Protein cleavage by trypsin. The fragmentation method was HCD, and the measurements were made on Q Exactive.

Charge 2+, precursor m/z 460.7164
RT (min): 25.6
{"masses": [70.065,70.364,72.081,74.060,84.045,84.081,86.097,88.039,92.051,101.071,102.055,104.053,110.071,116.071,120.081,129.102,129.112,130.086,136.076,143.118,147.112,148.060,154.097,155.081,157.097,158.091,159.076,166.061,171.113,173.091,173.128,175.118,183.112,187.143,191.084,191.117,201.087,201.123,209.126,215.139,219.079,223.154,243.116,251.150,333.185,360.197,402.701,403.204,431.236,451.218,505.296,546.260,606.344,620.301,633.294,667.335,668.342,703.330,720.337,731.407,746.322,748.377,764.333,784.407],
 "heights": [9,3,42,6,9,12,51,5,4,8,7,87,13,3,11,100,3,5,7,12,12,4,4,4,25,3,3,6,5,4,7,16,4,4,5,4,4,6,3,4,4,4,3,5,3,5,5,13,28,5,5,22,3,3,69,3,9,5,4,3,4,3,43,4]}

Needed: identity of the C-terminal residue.
R, arginine.

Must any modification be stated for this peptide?
Nope.

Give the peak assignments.
175.118 y1 +R | 360.197 y3 +NA | 431.236 y4 +A | 546.260 y5 +D | 633.294 y6 +S | 764.333 y7 +M | 157.097 b2 +GV | 158.091 y1-NH3 | 129.102 a2 | 191.084 internal-MS-CO | 219.079 internal-MS | 72.081 imm(V) | 88.039 imm(D) | 104.053 imm(M) | 129.112 imm(R)

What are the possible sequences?
1) GVMSDANAR 99%

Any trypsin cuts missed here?
Zero.

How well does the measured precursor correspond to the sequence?
The theoretical value, m/z 460.7164, yields a relative error of +0.1 ppm.

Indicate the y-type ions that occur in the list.
y1, y3, y4, y5, y6 and y7.

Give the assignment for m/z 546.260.
m/z 546.260 is labelled y5, which refers to the last 5 residues (DANAR), charge 1+.